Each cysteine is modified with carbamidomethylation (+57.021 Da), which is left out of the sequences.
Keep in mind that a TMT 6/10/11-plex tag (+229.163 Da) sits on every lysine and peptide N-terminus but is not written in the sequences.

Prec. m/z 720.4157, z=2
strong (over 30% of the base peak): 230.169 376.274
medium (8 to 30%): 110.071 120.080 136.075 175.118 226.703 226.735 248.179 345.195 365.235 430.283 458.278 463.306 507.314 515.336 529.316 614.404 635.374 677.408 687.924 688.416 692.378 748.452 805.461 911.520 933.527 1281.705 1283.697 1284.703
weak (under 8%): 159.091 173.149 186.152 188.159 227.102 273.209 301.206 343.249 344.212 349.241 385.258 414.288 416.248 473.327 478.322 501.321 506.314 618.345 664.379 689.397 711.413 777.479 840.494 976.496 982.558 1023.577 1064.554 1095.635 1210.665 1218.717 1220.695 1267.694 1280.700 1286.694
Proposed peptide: DLAYLQMK (99%)
Modified residues: only the fixed ones; Elemental formula: C60[13C]8H112N12[15N]2O17S; Error: -6.3 ppm; Explained intensity: 48%; Bonds covered: 7 of 7; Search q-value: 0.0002; Precursor neutral mass: 1438.817 Da
Assigned peaks: 136.075 -> Imm-Y, 230.169 -> whole tag, 345.195 -> b1, 376.274 -> y1, 430.283 -> a2, 458.278 -> b2, 501.321 -> a3, 507.314 -> y2, 529.316 -> b3, 618.345 -> y3-17, 635.374 -> y3, 664.379 -> a4, 692.378 -> b4, 711.413 -> precursor-18^2, 748.452 -> y4, 805.461 -> b5, 911.520 -> y5, 933.527 -> b6, 982.558 -> y6, 1064.554 -> b7, 1095.635 -> y7

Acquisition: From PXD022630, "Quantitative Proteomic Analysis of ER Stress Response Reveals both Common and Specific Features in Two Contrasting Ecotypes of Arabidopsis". Species sampled: Arabidopsis thaliana. The sample: material: whole seedlings. The protease used was trypsin. Mass spectrometer Q Exactive, fragmentation HCD.